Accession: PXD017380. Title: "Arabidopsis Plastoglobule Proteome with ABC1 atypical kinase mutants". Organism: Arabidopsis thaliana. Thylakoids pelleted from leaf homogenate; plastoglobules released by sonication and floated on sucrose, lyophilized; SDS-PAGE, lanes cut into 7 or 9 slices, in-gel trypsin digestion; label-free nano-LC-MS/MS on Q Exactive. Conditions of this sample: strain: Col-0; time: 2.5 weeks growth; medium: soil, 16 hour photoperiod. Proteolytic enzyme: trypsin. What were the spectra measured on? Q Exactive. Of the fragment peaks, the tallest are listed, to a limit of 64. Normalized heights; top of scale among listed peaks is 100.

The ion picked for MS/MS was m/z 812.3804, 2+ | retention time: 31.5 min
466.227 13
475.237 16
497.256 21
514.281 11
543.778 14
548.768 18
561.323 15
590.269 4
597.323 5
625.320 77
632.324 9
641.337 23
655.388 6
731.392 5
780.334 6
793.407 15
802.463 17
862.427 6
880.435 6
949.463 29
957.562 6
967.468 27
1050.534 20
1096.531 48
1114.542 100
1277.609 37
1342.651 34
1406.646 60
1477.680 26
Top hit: VM(+15.99)IHQPASSFYEAQ
Confidence: 0.85
Could also be: VMIH(+15.99)QPASSFYEAQ, 0.15
Elemental formula: C72H106N18O23S; Matched intensity: 81%; Bond coverage: 9 of 13; Peptide ends: one end was not made by the enzyme; Residues the ladder does not order: V1-H4, P6-A7
Fragment matches, assuming the first:
| m/z | ion |
|---|---|
| 475.237 | b9-H2O^2 |
| 497.256 | b4 |
| 548.768 | b10-H2O^2 |
| 597.323 | a5 |
| 625.320 | b5 |
| 793.407 | b7 |
| 862.427 | b8-H2O |
| 880.435 | b8 |
| 949.463 | b9-H2O |
| 967.468 | b9 |
| 1050.534 | b10-CH4SO |
| 1096.531 | b10-H2O |
| 1114.542 | b10 |
| 1277.609 | b11 |
| 1342.651 | b12-CH4SO |
| 1406.646 | b12 |
| 1477.680 | b13 |